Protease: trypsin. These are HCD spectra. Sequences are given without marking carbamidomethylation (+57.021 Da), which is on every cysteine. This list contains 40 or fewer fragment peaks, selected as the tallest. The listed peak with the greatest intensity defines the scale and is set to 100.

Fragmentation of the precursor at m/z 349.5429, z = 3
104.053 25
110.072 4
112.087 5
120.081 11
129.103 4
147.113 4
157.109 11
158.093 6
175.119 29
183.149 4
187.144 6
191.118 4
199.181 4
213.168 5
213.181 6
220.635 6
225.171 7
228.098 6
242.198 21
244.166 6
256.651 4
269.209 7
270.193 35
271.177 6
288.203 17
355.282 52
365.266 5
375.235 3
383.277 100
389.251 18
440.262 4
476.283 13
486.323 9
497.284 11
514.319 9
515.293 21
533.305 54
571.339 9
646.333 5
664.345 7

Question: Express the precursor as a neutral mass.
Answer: A neutral mass of 1045.607 Da follows from (m/z − 1.00728) × 3.

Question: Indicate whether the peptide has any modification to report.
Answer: No modification to report.

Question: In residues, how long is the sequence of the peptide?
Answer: Number of residues: 9.

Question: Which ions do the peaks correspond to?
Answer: 104.053 immonium M, 112.087 immonium R-NH3, 157.109 y1-H2O, 158.093 y1-NH3, 175.119 y1, 242.198 a2, 270.193 b2, 271.177 y2-NH3, 288.203 y2, 355.282 a3, 365.266 b3-H2O, 383.277 b3, 389.251 y3, 476.283 y4, 486.323 a4, 514.319 b4, 515.293 y5-H2O, 533.305 y5, 571.339 b5, 646.333 y6-H2O, 664.345 y6

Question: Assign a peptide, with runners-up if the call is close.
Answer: RILMGSTLR
How sure: 0.99
Other possibilities: none in contention

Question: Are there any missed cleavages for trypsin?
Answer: Yes, 1; the enzyme did not cut after R1.

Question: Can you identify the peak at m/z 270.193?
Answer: m/z 270.193 = b2; the first 2 residues (RI), charge 1+.

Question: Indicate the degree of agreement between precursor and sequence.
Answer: That is an error of +0.2 ppm, since the calculated m/z is 349.5428.